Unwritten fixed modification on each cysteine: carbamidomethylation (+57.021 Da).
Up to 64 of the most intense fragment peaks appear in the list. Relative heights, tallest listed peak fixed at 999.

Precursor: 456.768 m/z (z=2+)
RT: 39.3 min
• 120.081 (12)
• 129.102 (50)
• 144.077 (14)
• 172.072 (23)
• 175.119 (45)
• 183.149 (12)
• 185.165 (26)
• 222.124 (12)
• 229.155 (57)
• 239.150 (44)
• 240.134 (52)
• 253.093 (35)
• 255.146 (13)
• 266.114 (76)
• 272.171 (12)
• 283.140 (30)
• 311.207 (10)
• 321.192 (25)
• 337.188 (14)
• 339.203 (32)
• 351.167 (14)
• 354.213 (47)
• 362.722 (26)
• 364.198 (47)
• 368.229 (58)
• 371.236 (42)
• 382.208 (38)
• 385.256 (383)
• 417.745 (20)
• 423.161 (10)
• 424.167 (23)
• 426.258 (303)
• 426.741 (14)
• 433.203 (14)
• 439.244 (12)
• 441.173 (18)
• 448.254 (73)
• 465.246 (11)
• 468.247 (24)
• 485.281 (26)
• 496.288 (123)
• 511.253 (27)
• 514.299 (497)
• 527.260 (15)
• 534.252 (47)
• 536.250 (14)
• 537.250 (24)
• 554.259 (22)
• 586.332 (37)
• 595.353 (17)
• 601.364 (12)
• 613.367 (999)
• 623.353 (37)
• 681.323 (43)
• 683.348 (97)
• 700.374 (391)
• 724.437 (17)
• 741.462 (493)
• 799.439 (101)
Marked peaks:
y1 175.119
y3 385.256
y4 514.299
y5 613.367
y6 741.462
y6 2+ 371.236
b1 172.072
y3-NH3 368.229
y4-H2O 496.288
y5-H2O 595.353
y6-NH3 724.437
y6-NH3 2+ 362.722
b2-NH3 283.140
b3-NH3 382.208
b4-NH3 511.253
a1 144.077
a2 272.171
parent-NH3 2+ 448.254
Peptide matches:
1. (carb)-QKVEPLR, 85%
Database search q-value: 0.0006; Protein match: Apolipoprotein A-I (APOA1, P02647); Protein positions: 141-147; Measured neutral mass: 911.521 Da; Residues the ladder does not order: P5-L6

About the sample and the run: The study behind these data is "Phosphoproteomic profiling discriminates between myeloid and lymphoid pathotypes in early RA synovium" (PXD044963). Organism of origin: Homo sapiens. Recorded for this sample: material: synovial tissue biopsy; clinical group: rheumatoid arthritis, myeloid pathotype; treatment: none (treatment-naive); extract: total proteome. Proteins were subjected to digestion with trypsin. Data were collected on Q Exactive.